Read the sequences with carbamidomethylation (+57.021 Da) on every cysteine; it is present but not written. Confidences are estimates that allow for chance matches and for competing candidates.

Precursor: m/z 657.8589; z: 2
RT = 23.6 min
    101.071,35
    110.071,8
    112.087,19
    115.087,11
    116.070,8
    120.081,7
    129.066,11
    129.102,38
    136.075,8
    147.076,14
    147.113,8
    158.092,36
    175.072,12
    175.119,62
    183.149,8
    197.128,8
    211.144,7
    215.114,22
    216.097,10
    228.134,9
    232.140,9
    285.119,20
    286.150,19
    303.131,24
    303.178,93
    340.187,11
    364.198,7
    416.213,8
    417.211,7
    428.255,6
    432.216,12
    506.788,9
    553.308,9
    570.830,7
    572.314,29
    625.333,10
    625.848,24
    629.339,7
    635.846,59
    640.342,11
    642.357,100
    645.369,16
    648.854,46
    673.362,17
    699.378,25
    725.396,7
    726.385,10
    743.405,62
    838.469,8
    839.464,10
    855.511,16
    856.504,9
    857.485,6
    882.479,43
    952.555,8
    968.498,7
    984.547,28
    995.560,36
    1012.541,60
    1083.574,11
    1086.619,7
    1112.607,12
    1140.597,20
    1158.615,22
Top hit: SSQLRTPLEAGR
Confidence in the match: 0.99
Calculated mass: 1313.7052 Da | Precursor error: -1.5 ppm | Matched intensity: 72% | Cleavages seen: 9 of 11 | Precursor neutral mass: 1313.703 Da | Residues whose order the peaks leave open: P7-L8
Ions assigned: 101.071 imm. Q | 112.087 imm. R-NH3 | 129.066 internal AG | 147.076 a2 | 158.092 y1-NH3 | 175.072 b2 | 175.119 y1 | 183.149 internal PL-CO | 211.144 internal PL | 215.114 y2-NH3 | 216.097 internal SQ | 232.140 y2 | 285.119 b3-H2O | 286.150 y3-NH3 | 303.131 b3 | 303.178 y3 | 340.187 internal PLE | 416.213 b4 | 432.216 y4 | 570.830 y10^2 | 572.314 b5 | 625.333 y6-NH3 | 642.357 y6 | 645.369 a6 | 648.854 precursor-H2O^2 | 673.362 b6 | 725.396 y7-H2O | 726.385 y7-NH3 | 743.405 y7 | 882.479 y8-NH3 | 984.547 a9 | 995.560 y9-NH3 | 1012.541 b9 | 1083.574 b10 | 1112.607 a11 | 1140.597 b11

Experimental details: Sample conditions: run type: standard. The experiment used HCD for fragmentation. Origin: chemical peptide synthesis.